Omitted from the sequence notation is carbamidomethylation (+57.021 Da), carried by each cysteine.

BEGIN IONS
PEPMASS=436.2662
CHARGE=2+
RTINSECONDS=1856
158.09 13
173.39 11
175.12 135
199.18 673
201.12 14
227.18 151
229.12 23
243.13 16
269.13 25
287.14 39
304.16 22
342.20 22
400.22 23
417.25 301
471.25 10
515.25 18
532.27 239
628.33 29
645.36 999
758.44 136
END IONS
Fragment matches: y5 645.36, a2 199.18, y3 417.25, y4 532.27, b2 227.18, y6 758.44, y1 175.12, y2-NH3 287.14, y5-NH3 628.33, y3-NH3 400.22, internal-LD 229.12, internal-ILD 342.20, y2 304.16, y4-NH3 515.25, internal-IE 243.13, internal-LD-CO 201.12, y1-NH3 158.09, internal-LDIE 471.25
Sequences that fit:
- LILDIER [99%]
Formula: C39H70N10O12
Theoretical neutral mass: 870.5175 Da
Precursor error: +0.4 ppm
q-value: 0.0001
Source protein: Putative dihydroneopterin aldolase (folB, A0A0D8FUL9)
Observed mass: 870.518 Da
Order taken from the database: none

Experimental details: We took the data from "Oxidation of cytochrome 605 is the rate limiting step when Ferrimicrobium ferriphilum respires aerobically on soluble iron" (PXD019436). In terms of species, the sample is from Ferrimicrobium acidiphilum DSM 19497. Conditions of this sample: run type: fraction series; strain: DSM 19497; material: cells; fraction: basic reverse phase fraction 09. Digestion of the proteins employed trypsin. Run on Orbitrap Fusion, fragmented with HCD.